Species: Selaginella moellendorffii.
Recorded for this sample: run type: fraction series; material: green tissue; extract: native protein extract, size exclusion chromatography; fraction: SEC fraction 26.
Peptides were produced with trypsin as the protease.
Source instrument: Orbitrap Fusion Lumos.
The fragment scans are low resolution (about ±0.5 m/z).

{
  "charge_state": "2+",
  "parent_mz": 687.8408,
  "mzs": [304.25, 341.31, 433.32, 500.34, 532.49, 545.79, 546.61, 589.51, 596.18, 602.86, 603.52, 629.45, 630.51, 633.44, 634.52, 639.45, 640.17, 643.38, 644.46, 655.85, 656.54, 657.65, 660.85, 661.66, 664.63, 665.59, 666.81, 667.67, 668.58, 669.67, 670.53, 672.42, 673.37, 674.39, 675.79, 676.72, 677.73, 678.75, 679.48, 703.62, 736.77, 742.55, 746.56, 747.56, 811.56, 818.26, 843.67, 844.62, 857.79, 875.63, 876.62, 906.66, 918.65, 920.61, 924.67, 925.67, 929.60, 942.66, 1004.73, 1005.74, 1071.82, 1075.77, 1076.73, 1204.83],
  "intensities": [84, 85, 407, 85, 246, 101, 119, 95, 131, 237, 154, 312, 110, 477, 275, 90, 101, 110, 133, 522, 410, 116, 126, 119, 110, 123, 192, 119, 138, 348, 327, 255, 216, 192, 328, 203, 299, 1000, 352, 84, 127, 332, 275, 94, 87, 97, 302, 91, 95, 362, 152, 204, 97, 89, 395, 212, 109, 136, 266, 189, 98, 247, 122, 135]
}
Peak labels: 304.25 y2, 433.32 y3, 500.34 b5, 532.49 y4, 629.45 b6, 630.51 b6 isotope, 633.44 y5, 678.75 p-H2O^2+, 742.55 b7, 746.56 y6, 747.56 y6 isotope, 843.67 b8, 844.62 b8 isotope, 875.63 y7, 876.62 y7 isotope, 924.67 b9-H2O, 925.67 b9-H2O isotope, 942.66 b9, 1004.73 y8, 1005.74 y8 isotope, 1071.82 b10, 1075.77 y9, 1076.73 y9 isotope, 1204.83 y10
Proposed sequence: AVEAEELTVEER (confidence 99%)
Molecular formula: C57H95N15O24 | Calculated mass: 1373.6674 Da | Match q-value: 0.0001 | Source protein: 14-3-3 domain-containing protein (SELMODRAFT_229825, D8QPI4) | Position in protein: 36-47 | Measured neutral mass: 1373.667 Da | Order not shown by the fragments: A1-V2, E11-R12